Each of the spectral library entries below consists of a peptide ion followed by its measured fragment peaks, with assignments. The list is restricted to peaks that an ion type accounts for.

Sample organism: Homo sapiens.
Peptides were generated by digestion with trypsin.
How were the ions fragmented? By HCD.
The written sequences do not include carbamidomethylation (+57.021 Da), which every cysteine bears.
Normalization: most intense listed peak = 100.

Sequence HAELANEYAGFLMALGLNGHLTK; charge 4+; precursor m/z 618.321
* 102.06 20 <E immonium>
* 104.05 4 <M immonium>
* 110.07 13 <H immonium>
* 120.08 34 <F immonium>
* 136.08 100 <Y immonium>
* 177.10 6 <int(GF-CO)>
* 200.14 7 <int(LN-CO)>
* 203.09 4 <int(MA)>
* 205.10 6 <int(GF)>
* 209.10 11 <b2+>
* 226.08 5 <int(NE-H2O)>
* 228.13 4 <int(LN)>
* 244.09 7 <int(NE)>
* 245.13 5 <int(LM)>
* 248.16 5 <y2+>
* 261.16 4 <int(FL)>
* 276.13 13 <int(AGF)>
* 316.17 5 <int(LMA)>
* 318.18 14 <int(GFL)>
* 338.15 9 <b3+>
* 374.67 5 <b7-NH3++>
* 383.18 10 <b7++>
* 389.22 7 <int(AGFL)>
* 451.23 24 <b4+>
* 522.27 29 <b5+>
* 577.82 5 <y11++>
* 634.36 4 <y12++>
* 636.31 32 <b6+>
* 669.37 11 <y6+>
* 736.41 5 <y14++>
* 736.91 6 <y14++ 13C>
* 737.36 4 <a7+>
* 748.33 6 <b7-NH3+>
* 765.35 68 <b7+>
* 771.93 4 <y15++>
* 772.43 5 <y15++ 13C>
* 782.45 5 <y7+>
* 839.47 33 <y8+>
* 911.39 5 <b8-NH3+>
* 928.42 7 <b8+>
* 952.56 15 <y9+>
* 1023.59 16 <y10+>
* 1056.47 5 <b10+>
* 1154.63 11 <y11+>
Probability correct: 0.99

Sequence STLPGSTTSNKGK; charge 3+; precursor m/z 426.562
* 127.09 6 <int(PG-CO)>
* 129.10 39 <y1-H2O+>
* 130.09 6 <y1-NH3+>
* 147.11 11 <y1+>
* 155.08 15 <int(PG)>
* 161.09 26 <a2+>
* 171.08 19 <b2-H2O+>
* 187.11 3 <y2-NH3+>
* 189.09 27 <b2+>
* 204.13 10 <y2+>
* 242.11 8 <int(PGS)>
* 284.16 23 <b3-H2O+>
* 326.17 15 <y10+++>
* 440.23 2 <y9++>
* 446.27 2 <y4+>
* 479.75 21 <y10-H2O++>
* 488.76 100 <y10++>
* 533.30 7 <y5+>
* 536.29 2 <y11-H2O++>
* 545.30 15 <y11++>
* 634.35 8 <y6+>
* 735.39 6 <y7+>
* 822.43 7 <y8+>
* 862.43 2 <y9-NH3+>
* 879.45 19 <y9+>
Probability correct: 0.99

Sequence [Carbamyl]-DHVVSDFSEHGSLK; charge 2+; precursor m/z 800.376
* 110.07 30 <H immonium>
* 120.08 5 <F immonium>
* 129.10 10 <y1-H2O+>
* 130.09 5 <y1-NH3+>
* 147.11 8 <y1+>
* 209.14 5 <int(HV-CO)>
* 237.13 7 <int(HV)>
* 260.20 3 <y2+>
* 268.10 5 <a2+>
* 278.09 6 <b2-H2O+>
* 296.10 100 <b2+>
* 347.23 3 <y3+>
* 367.17 12 <a3+>
* 377.16 7 <b3-H2O+>
* 395.17 52 <b3+>
* 404.25 11 <y4+>
* 494.24 18 <b4+>
* 541.31 12 <y5+>
* 581.27 3 <b5+>
* 670.35 3 <y6+>
* 670.78 3 <b12++>
* 671.28 3 <b12++ 13C>
* 696.30 5 <b6+>
* 712.35 3 <y13-H2O++>
* 718.32 3 <b13-H2O++>
* 721.36 9 <y13++>
* 791.37 5 <precursor-H2O++>
* 791.86 8 <precursor-NH3++>
* 904.45 14 <y8+>
* 1019.48 11 <y9+>
* 1088.50 5 <y10-H2O+>
* 1106.51 38 <y10+>
* 1187.57 7 <y11-H2O+>
* 1188.56 3 <y11-NH3+>
* 1205.58 52 <y11+>
* 1304.65 15 <y12+>
Probability correct: 0.99

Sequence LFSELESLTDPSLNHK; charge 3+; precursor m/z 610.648
* 120.08 81 <F immonium>
* 129.10 16 <y1-H2O+>
* 147.11 7 <y1+>
* 173.13 8 <int(SL-CO)>
* 201.12 9 <int(SL)>
* 215.14 5 <int(LT)>
* 217.08 18 <int(SE)>
* 233.17 100 <a2+>
* 235.11 9 <int(FS)>
* 243.13 14 <int(EL)>
* 261.16 34 <b2+>
* 312.15 10 <int(SEL-H2O)>
* 330.17 15 <int(SEL)>
* 348.20 16 <b3+>
* 459.21 12 <int(SELE)>
* 598.34 7 <y5+>
* 677.37 12 <y6-H2O+>
* 678.37 10 <y6-NH3+>
* 695.39 92 <y6+>
* 776.39 8 <y14-H2O++>
* 785.39 24 <y14++>
* 788.39 6 <b7-H2O+>
* 810.41 13 <y7+>
* 911.46 26 <y8+>
* 1111.57 12 <y10+>
Probability correct: 0.99